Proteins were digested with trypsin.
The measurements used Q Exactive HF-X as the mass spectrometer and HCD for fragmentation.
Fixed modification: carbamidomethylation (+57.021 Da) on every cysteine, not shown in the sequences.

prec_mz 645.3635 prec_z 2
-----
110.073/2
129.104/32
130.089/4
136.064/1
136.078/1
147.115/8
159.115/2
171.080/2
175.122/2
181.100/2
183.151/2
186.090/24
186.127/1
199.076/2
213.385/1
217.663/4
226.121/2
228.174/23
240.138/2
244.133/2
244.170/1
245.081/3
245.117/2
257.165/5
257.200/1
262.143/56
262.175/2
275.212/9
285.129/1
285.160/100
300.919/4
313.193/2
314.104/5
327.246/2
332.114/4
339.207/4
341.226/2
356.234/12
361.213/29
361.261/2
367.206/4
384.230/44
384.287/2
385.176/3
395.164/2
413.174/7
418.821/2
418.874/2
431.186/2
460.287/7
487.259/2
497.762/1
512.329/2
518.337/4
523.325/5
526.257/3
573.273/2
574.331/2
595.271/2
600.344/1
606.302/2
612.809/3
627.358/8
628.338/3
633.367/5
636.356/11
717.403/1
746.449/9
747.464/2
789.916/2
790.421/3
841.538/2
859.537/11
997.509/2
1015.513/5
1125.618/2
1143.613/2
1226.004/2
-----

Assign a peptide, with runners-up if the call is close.
1. EDSVLLDKDKK (almost certain, 99%)

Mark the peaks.
mz,ion
129.10,y1-H2O
130.09,y1-NH3
147.12,y1
245.08,b2
257.20,y2-H2O
275.21,y2
314.10,b3-H2O
332.11,b3
413.17,b4-H2O
431.19,b4
518.34,y4
523.33,y9^2
526.26,b5-H2O
633.37,y5
636.36,parent-H2O^2
746.45,y6
859.54,y7
1015.51,b9
1143.61,b10

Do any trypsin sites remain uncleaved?
Number missed: 2, directly after K8 and K10.